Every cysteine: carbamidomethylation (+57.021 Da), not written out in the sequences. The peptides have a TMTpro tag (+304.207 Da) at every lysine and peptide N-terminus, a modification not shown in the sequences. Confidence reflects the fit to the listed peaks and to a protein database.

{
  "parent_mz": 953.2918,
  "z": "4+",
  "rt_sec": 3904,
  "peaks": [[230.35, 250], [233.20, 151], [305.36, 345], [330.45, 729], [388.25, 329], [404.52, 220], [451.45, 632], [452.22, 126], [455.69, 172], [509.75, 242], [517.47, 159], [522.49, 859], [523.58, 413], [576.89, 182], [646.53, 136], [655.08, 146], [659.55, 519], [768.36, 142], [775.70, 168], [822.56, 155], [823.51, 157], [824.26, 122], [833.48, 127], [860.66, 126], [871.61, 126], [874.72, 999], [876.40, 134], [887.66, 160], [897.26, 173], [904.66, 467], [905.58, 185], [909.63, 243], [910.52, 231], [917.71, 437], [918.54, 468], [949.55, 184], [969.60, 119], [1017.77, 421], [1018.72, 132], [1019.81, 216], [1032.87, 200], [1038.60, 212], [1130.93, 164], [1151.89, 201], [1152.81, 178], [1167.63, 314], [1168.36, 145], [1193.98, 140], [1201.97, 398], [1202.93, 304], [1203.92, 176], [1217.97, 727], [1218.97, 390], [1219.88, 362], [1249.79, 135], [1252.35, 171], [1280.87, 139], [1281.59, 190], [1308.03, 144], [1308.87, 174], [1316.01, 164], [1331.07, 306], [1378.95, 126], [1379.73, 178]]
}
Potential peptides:
  VLEEELLALKSPSAEDVAGVLESYHAK [high, 99%]
Modifications: only the fixed ones; Molecular formula: C153[13C]21H284N34[15N]6O53; Precursor error: +2.5 ppm; Bonds covered: 21 of 26; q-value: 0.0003; Protein: 3-hydroxyisobutyryl-CoA hydrolase, mitochondrial (Hibch, Q8QZS1); Residues whose order the peaks leave open: L7-A8, L9-K10, P12-S13, A14-D16
Annotated peaks: {"330.45": "y(3)^2+", "404.52": "b(1)", "451.45": "y(1)", "455.69": "y(5)^2+", "517.47": "b(2)", "522.49": "y(2)", "646.53": "b(3)", "659.55": "y(3)", "775.70": "b(4)", "822.56": "y(4)", "897.26": "y(14)^2+", "904.66": "b(5)", "905.58": "b(5) 13C", "909.63": "y(5)", "917.71": "b(11)^2+", "1017.77": "b(6)", "1018.72": "b(6) 13C", "1032.87": "y(17)^2+", "1038.60": "y(6)", "1151.89": "y(7)", "1152.81": "y(7) 13C", "1167.63": "b(16)^2+", "1201.97": "b(8)", "1202.93": "b(8) 13C", "1252.35": "b(18)^2+", "1280.87": "b(19)^2+", "1378.95": "y(10)"}

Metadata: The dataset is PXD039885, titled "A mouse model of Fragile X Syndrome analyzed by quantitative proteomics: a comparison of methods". Source organism: Mus musculus. The sample: material: cerebellum; tmt mix: wild type and Fmr1 knockout. Peptides were generated by digestion with trypsin. The measurements used Orbitrap Eclipse as the mass spectrometer and HCD for fragmentation. Low-resolution MS/MS; allow 0.5 m/z on fragment masses.